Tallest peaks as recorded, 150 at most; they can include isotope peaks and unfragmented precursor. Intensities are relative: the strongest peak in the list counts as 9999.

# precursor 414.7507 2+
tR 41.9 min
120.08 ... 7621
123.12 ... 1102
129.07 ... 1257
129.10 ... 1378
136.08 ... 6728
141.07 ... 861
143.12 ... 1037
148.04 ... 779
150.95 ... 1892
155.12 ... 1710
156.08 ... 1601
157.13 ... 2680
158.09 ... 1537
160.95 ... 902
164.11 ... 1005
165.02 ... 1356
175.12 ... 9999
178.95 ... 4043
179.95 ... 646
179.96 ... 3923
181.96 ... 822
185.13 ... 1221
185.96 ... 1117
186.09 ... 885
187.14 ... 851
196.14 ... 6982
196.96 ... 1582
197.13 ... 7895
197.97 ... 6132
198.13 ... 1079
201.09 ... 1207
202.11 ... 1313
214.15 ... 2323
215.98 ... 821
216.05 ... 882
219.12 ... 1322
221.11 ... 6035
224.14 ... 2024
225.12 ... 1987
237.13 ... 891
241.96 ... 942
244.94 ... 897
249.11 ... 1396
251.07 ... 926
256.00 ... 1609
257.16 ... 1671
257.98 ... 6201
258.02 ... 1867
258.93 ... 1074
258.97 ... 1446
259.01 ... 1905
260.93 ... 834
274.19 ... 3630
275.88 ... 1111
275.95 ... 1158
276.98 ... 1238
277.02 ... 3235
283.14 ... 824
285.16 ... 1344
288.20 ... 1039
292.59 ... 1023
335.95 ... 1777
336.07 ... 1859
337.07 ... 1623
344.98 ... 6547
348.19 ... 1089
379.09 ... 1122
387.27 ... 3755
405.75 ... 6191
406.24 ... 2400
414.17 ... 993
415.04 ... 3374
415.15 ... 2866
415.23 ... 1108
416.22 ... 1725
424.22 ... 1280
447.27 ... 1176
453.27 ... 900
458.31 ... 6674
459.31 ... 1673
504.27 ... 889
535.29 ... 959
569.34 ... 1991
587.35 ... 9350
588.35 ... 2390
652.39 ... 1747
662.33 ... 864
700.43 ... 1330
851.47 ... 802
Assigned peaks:
175.12,y1
274.19,y2
387.27,y3
458.31,y4
587.35,y5
700.43,y6
158.09,y1-17
257.16,y2-17
569.34,y5-18
224.14,b2-18
225.12,b2-17
424.22,b4-18
214.15,a2
405.75,precursor-18^2
406.24,precursor-18^2 iso1
459.31,y4 iso1
588.35,y5 iso1
Peptide call: QLEALVR 0.99
Modifications: none
Elemental formula: C36H65N11O11
Calculated monoisotopic mass: 827.4865 Da
Error: +0.4 ppm
Bonds covered: 6 of 6
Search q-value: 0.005
Order not fixed by the main ion series: none

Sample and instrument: Enzyme: trypsin.